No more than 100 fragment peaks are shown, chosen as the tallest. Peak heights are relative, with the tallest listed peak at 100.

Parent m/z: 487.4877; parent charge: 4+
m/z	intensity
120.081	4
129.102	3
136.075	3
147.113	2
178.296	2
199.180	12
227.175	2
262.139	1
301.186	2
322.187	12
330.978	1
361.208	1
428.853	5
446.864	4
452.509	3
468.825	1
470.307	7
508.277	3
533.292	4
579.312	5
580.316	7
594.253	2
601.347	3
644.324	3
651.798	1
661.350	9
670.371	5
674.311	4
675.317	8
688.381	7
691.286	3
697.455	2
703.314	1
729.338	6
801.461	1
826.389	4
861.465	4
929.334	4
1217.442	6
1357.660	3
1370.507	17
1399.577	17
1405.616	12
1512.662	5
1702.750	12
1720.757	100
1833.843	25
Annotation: nothing assigned
First choice: unassigned
Measured neutral mass: 1945.922 Da

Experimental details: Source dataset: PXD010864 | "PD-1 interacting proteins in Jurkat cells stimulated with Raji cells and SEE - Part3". Species sampled: Homo sapiens. Sample details: strain: Jurkat T cells with Raji B cells; material: cell lysate; extract: Strep-Tactin affinity purification of PD-1 complexes. Protease: trypsin. Data acquired on Orbitrap Fusion Lumos. Processing: isotope clusters collapsed and converted to charge 1; other peaks left as measured.